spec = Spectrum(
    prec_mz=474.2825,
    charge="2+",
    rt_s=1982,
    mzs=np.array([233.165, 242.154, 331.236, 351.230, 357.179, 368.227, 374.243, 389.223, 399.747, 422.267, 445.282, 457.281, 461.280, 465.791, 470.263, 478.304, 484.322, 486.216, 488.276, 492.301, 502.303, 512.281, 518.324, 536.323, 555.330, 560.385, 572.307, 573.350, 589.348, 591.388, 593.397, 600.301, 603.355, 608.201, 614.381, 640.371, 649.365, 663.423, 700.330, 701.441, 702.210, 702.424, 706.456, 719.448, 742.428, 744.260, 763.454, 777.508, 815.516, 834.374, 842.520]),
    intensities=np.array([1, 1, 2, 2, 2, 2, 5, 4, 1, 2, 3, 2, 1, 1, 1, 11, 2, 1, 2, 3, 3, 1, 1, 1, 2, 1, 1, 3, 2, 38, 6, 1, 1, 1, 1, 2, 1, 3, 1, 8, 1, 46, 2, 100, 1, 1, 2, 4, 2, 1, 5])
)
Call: DLQLFLAK, probability 99%
Chemical formula: C45H74N10O12 | Precursor mass error: +1.8 ppm | Share of listed intensity explained: 71% | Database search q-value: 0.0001 | Neutral mass: 946.550 Da | Order not shown by the fragments: D1-L2, L6-K8
Peak annotations: 719.45 -> y6, 702.42 -> y6-17, 591.39 -> y5, 478.30 -> y4, 374.24 -> LFL internal, 445.28 -> LFLA internal, 357.18 -> b3, 331.24 -> y3, 600.30 -> b5-17, 470.26 -> b4, 461.28 -> y4-17
Likely co-fragmented peptide: GLAFLTVVK (2+, m/z 474.30): 389.22 -> b4, 502.30 -> b5, 603.36 -> b6, 706.46 -> y6

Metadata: This one is from Phytophthora nicotianae. Sample conditions: material: zoospore flagella membrane fraction; time: zoospore stage; medium: V8 liquid medium, then 2% water agar for 7 days, zoospores released in water; extract: membrane-enriched (Mem-PER), SDS-PAGE gel band in-gel tryptic digest. The proteins were cleaved with trypsin. These spectra were measured on timsTOF Pro.